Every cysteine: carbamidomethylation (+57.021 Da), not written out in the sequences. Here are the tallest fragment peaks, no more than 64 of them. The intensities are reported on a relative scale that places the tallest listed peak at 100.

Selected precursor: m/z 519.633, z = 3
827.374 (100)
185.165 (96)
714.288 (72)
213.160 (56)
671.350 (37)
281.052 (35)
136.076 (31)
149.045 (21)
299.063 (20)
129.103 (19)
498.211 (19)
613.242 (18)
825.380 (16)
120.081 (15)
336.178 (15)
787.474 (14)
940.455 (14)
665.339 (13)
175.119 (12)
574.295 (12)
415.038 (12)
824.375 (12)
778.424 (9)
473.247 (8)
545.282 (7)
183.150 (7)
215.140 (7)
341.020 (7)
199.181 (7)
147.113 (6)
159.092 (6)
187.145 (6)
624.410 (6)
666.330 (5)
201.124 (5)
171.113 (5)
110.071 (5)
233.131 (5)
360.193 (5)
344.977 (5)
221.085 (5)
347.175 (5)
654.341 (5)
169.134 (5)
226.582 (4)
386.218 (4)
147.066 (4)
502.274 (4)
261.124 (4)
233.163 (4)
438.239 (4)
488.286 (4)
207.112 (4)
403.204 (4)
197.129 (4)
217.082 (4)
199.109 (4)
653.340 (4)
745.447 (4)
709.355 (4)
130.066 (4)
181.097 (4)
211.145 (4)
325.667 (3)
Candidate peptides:
#1 ISVKPVYVPTSPNR [0.99]
Mods: none
Formula: C71H117N19O20
Calculated monoisotopic mass: 1555.8722 Da
Matched intensity: 17%
Bond coverage: 8 of 13
Measured neutral mass: 1555.877 Da
Annotation:
ion	m/z
y1 +R	175.119
y3 +PN	386.218
y4 +S	473.247
y5 +T	574.295
y6 +P	671.350
y6 2+	336.178
b2 +IS	201.124
b6	624.410
b7 +Y	787.474
y6-H2O	653.340
immonium Y	136.076

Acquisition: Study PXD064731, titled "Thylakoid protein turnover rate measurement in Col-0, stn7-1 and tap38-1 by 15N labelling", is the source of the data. The biological source of the sample is Arabidopsis thaliana. Experimental condition: strain: Col-0; genotype: wild type; treatment: 15N metabolic labelling. The digesting enzyme was trypsin. The measurements used Orbitrap Exploris 240 as the mass spectrometer and HCD for fragmentation.